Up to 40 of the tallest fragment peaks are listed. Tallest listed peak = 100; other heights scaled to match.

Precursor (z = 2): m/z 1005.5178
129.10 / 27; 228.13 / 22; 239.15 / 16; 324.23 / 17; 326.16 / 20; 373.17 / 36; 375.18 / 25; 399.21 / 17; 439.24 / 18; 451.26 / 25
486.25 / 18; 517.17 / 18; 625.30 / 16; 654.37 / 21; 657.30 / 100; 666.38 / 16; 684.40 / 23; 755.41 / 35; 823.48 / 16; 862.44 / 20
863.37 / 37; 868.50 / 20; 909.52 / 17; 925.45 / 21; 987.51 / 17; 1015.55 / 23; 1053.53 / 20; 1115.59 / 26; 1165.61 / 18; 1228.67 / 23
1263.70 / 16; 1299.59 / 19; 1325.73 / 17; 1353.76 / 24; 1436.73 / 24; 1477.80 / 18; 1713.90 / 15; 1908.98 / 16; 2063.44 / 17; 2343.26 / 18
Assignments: y6 at 657.30, b7 at 755.41, b8 at 868.50, y18 at 1908.98
Possible identities:
1. TPLLMQALPM(+15.99)GALPQGPMQ (prob. 0.60)
2. another sequence or form (prob. 0.40)
Neutral mass: 2009.021 Da

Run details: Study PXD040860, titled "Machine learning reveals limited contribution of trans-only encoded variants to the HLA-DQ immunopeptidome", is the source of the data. Material from Homo sapiens was analysed. Experimental condition: run type: fraction series; strain: IHW09043; material: HLA-homozygous B lymphoblastoid cells; medium: RPMI with 15% fetal bovine serum and sodium pyruvate; extract: HLA-DQ-bound peptides (SPVL3 antibody affinity eluate); fraction: RP-HPLC fraction 26. A protease was not used on the sample before the peptides were measured. Recorded on TripleTOF 5600.